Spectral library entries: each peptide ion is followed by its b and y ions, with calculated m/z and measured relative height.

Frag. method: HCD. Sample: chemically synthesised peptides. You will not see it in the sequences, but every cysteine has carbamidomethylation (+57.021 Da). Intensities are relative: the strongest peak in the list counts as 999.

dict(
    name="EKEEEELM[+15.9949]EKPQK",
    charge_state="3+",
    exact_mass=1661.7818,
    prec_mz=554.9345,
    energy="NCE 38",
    peaks=[(147.11,240,"y1"),(250.66,10,"y4++"),(258.14,180,"b2"),(275.17,70,"y2"),(372.22,999,"y3"),(387.19,100,"b3"),(388.70,80,"y6++"),(445.24,100,"y7++"),(500.32,230,"y4"),(509.77,20,"y8++"),(516.23,50,"b4"),(574.29,60,"y9++"),(582.24,20,"b9++"),(629.36,220,"y5"),(638.81,40,"y10++"),(645.27,70,"b5"),(694.82,60,"b11++"),(703.33,60,"y11++"),(774.32,90,"b6"),(776.40,230,"y6"),(887.40,40,"b7"),(889.48,100,"y7"),(1018.52,30,"y8"),(1147.57,20,"y9")]
)

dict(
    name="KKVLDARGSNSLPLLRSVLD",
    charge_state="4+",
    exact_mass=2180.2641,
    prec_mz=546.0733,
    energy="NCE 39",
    peaks=[(129.10,569,"b2++"),(134.04,280,"y1"),(247.13,130,"y2"),(257.20,130,"b2"),(356.27,90,"b3"),(357.21,20,"b10+++"),(386.22,20,"b11+++"),(456.78,100,"y8++"),(469.35,40,"b4"),(478.29,40,"b9++"),(535.31,360,"b10++"),(578.83,589,"b11++"),(584.38,70,"b5"),(589.33,80,"y5"),(612.70,30,"b17+++"),(635.37,180,"b12++"),(702.41,310,"y6"),(815.50,240,"y7"),(912.55,999,"y8"),(1156.64,30,"b11")]
)

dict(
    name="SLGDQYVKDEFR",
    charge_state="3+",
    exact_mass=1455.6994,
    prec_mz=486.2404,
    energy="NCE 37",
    peaks=[(175.12,330,"y1"),(201.12,290,"b2"),(226.12,30,"y3++"),(258.14,20,"b3"),(322.19,849,"y2"),(347.68,120,"y5++"),(373.17,30,"b4"),(397.21,70,"y6++"),(451.23,609,"y3"),(478.75,120,"y7++"),(542.77,80,"y8++"),(566.26,639,"y4"),(568.27,20,"b10++"),(600.29,60,"y9++"),(628.80,280,"y10++"),(694.35,999,"y5"),(793.42,789,"y6"),(956.48,420,"y7"),(1084.54,30,"y8")]
)

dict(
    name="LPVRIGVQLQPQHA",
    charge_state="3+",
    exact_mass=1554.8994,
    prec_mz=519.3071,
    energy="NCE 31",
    peaks=[(211.14,70,"b2"),(226.62,110,"y4++"),(227.11,679,"y2"),(318.71,20,"b6++"),(355.17,50,"y3"),(368.25,20,"b7++"),(411.22,20,"y7++"),(432.28,310,"b8++"),(452.23,999,"y4"),(466.31,60,"b4"),(488.82,40,"b9++"),(552.85,30,"b10++"),(579.40,10,"b5"),(580.28,70,"y5"),(623.85,70,"y11++"),(636.42,70,"b6"),(673.39,250,"y12++"),(693.37,150,"y6"),(721.91,669,"y13++"),(735.49,220,"b7"),(821.43,10,"y7"),(863.55,270,"b8"),(976.63,100,"b9"),(1104.69,20,"b10")]
)

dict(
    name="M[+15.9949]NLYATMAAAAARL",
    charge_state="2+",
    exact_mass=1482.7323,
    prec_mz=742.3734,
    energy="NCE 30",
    peaks=[(132.10,50,"y1"),(262.09,799,"b2"),(288.20,30,"y2"),(359.24,60,"y3"),(375.17,909,"b3"),(430.28,90,"y4"),(501.31,170,"y5"),(538.23,120,"b4"),(572.35,190,"y6"),(609.27,40,"b5"),(643.39,300,"y7"),(774.43,330,"y8"),(875.48,589,"y9"),(946.51,939,"y10"),(1109.58,999,"y11"),(1222.66,190,"y12")]
)

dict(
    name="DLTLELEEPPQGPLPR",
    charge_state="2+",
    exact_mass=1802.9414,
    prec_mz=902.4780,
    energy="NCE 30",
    peaks=[(229.12,50,"b2"),(272.17,50,"y2"),(330.17,120,"b3"),(431.25,50,"y8++"),(443.25,40,"b4"),(482.31,20,"y4"),(539.33,60,"y5"),(572.29,120,"b5"),(685.38,50,"b6"),(764.44,50,"y7"),(814.42,40,"b7"),(861.49,999,"y8"),(943.46,20,"b8"),(990.54,230,"y9"),(1119.58,230,"y10"),(1232.66,190,"y11"),(1361.71,100,"y12"),(1474.79,20,"y13")]
)

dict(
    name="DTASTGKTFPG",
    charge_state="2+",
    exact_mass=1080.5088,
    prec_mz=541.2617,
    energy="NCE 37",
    peaks=[(173.09,999,"y2"),(217.08,200,"b2"),(288.12,40,"b3"),(320.16,80,"y3"),(606.32,80,"y6"),(661.32,30,"b7"),(707.37,40,"y7"),(762.36,60,"b8"),(794.40,70,"y8"),(865.44,40,"y9"),(909.43,50,"b9")]
)

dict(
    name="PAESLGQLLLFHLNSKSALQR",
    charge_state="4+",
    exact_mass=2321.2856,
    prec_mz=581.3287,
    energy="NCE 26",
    peaks=[(169.10,100,"b2"),(175.12,30,"y1"),(298.14,100,"b3"),(385.17,40,"b4"),(385.22,30,"y10+++"),(395.23,30,"y7++"),(434.24,50,"y11+++"),(452.25,40,"y8++"),(471.94,100,"y12+++"),(487.30,40,"y4"),(498.26,80,"b5"),(508.80,90,"y9++"),(509.63,130,"y13+++"),(547.33,100,"y14+++"),(555.28,60,"b6"),(574.33,160,"y5"),(577.33,629,"y10++"),(609.02,110,"y16+++"),(646.71,50,"y17+++"),(650.86,609,"y11++"),(653.86,30,"b12++"),(675.72,90,"y18+++"),(683.34,350,"b7"),(707.40,999,"y12++"),(718.74,130,"y19+++"),(742.42,150,"y20+++"),(763.94,659,"y13++"),(789.46,40,"y7"),(796.42,260,"b8"),(820.49,310,"y14++"),(884.52,20,"y15++"),(903.50,50,"y8"),(909.50,110,"b9"),(913.03,90,"y16++"),(1013.08,10,"y18++"),(1016.58,20,"y9"),(1022.59,10,"b10")]
)

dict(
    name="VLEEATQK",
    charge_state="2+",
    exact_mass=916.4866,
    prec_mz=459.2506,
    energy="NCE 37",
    peaks=[(147.11,868,"y1"),(213.16,959,"b2"),(275.17,535,"y2"),(376.22,777,"y3"),(447.26,747,"y4"),(576.30,575,"y5"),(705.34,999,"y6"),(818.43,434,"y7")]
)

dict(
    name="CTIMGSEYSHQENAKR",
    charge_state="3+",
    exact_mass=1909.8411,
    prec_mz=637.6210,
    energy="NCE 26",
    peaks=[(175.12,60,"y1"),(262.09,280,"b2"),(375.17,180,"b3"),(485.25,20,"y8++"),(506.21,20,"b4"),(566.78,80,"y9++"),(631.30,50,"y10++"),(674.82,140,"y11++"),(703.33,869,"y12++"),(745.40,50,"y6"),(768.85,999,"y13++"),(825.39,899,"y14++"),(875.91,150,"y15++"),(969.49,20,"y8")]
)

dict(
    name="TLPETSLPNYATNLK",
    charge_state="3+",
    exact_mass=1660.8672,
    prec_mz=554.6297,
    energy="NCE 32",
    peaks=[(147.11,362,"y1"),(215.14,956,"b2"),(260.20,232,"y2"),(374.24,87,"y3"),(441.23,58,"b4"),(460.75,999,"y8++"),(475.29,391,"y4"),(546.32,405,"y5"),(629.31,116,"b6"),(709.39,536,"y6"),(724.38,304,"y13++"),(742.40,101,"b7"),(823.43,348,"y7"),(920.48,550,"y8"),(1120.60,43,"y10"),(1221.65,58,"y11")]
)

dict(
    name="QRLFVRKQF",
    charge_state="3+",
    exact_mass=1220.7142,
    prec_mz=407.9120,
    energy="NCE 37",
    peaks=[(143.09,20,"b2++"),(166.09,609,"y1"),(285.17,390,"b2"),(294.14,20,"y2"),(339.21,20,"y5++"),(398.25,280,"b3"),(400.75,420,"b6++"),(412.74,30,"y6++"),(464.80,999,"b7++"),(528.82,220,"b8++"),(545.32,310,"b4"),(547.34,40,"y8++"),(578.34,110,"y4"),(677.41,200,"y5"),(800.49,80,"b6"),(824.48,50,"y6")]
)